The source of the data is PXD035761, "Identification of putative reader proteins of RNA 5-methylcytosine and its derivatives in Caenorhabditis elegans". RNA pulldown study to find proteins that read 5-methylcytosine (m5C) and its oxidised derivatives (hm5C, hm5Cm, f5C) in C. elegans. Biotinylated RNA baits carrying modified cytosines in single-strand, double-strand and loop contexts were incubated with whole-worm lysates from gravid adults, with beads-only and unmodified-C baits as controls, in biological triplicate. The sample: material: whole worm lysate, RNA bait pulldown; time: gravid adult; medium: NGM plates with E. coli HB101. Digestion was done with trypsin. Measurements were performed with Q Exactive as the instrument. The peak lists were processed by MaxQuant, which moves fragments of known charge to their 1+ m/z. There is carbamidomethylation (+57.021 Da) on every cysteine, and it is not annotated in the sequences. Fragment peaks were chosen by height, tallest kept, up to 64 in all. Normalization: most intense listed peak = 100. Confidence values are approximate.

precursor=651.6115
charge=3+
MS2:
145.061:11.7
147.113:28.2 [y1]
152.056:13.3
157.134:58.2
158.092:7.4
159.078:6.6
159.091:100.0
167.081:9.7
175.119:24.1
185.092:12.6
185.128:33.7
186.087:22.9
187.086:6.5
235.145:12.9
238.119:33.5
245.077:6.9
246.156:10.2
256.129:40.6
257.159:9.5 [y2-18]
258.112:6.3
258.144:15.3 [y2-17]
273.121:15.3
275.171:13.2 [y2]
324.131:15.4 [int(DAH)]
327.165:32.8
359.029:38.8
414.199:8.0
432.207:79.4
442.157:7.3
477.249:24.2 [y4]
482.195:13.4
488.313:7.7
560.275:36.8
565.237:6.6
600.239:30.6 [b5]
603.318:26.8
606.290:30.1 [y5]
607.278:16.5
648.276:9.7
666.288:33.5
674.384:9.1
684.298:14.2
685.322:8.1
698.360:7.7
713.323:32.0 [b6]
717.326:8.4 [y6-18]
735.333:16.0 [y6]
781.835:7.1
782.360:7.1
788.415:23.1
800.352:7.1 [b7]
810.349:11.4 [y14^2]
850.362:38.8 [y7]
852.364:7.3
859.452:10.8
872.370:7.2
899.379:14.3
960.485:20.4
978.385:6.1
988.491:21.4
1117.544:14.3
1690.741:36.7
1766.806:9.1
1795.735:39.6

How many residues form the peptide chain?
Peptide length = 17 residues.

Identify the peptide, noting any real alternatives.
FDAHEISSDTDEEAMQK
Est. probability: 99%

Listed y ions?
y1, y2, y4, y5, y6, y7 and y14.

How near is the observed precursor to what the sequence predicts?
Compared with the calculated m/z (651.6108), the error amounts to +1.1 ppm.

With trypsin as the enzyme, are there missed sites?
None present.